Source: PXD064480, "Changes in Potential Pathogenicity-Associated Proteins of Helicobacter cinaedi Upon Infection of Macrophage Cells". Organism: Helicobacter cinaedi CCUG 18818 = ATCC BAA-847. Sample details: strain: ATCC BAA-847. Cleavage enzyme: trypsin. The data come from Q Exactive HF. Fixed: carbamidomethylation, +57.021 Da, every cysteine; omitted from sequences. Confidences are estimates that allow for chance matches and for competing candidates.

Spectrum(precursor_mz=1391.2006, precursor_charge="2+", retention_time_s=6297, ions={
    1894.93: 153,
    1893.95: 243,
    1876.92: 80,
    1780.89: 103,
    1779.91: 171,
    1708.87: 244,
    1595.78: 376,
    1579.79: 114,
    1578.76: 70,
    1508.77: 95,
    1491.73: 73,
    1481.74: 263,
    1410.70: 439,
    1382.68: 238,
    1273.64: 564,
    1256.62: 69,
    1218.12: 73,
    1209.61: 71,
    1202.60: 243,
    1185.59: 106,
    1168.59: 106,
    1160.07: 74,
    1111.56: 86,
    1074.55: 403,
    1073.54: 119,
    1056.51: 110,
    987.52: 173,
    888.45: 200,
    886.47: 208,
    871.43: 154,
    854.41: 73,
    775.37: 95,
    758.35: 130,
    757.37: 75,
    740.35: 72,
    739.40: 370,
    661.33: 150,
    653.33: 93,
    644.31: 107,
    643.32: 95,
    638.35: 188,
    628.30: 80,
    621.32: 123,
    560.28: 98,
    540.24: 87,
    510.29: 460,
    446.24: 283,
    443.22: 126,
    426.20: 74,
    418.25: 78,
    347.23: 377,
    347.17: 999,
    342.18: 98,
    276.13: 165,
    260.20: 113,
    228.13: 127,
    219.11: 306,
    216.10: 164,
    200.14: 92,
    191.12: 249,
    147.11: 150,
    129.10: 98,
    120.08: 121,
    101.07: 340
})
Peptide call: AFQVNTNINALNAHAQSTFTQYSLK
Estimated probability: 99%
PTMs: none
Formula: C123H189N35O39
Theoretical neutral mass: 2780.3882 Da
Precursor mass error: -0.6 ppm
From protein: Flagellin (flaA_1, A0AAI8MLL7)
Protein positions: 2-26
Observed mass: 2780.387 Da
Peak identities: 147.11 (y1+) | 260.20 (y2+) | 347.23 (y3+) | 510.29 (y4+) | 638.35 (y5+) | 739.40 (y6+) | 886.47 (y7+) | 987.52 (y8+) | 1074.55 (y9+) | 1202.60 (y10+) | 1273.64 (y11+) | 1410.70 (y12+) | 1481.74 (y13+) | 1595.78 (y14+) | 1708.87 (y15+) | 1779.91 (y16+) | 1893.95 (y17+) | 1111.56 (y20++) | 1168.59 (y21++) | 1218.12 (y22++) | 219.11 (b2+) | 347.17 (b3+) | 446.24 (b4+) | 560.28 (b5+) | 661.33 (b6+) | 775.37 (b7+) | 888.45 (b8+) | 1073.54 (b10+) | 1508.77 (b14+) | 1579.79 (b15+) | 129.10 (y1-H2O+) | 621.32 (y5-NH3+) | 1185.59 (y10-NH3+) | 1256.62 (y11-NH3+) | 1578.76 (y14-NH3+) | 1876.92 (y17-NH3+) | 1160.07 (y21-NH3++) | 1209.61 (y22-NH3++) | 643.32 (b6-H2O+) | 644.31 (b6-NH3+) | 757.37 (b7-H2O+) | 758.35 (b7-NH3+) | 871.43 (b8-NH3+) | 1056.51 (b10-NH3+) | 1491.73 (b14-NH3+) | 191.12 (a2+) | 418.25 (a4+) | 1382.68 (parent-NH3++) | 200.14 (internal-QV-CO) | 216.10 (internal-NT) | 228.13 (internal-QV) | 276.13 (internal-FQ) | 342.18 (internal-QVN) | 443.22 (internal-QVNT) | 540.24 (internal-FTQY) | 101.07 (imm. Q) | 120.08 (imm. F)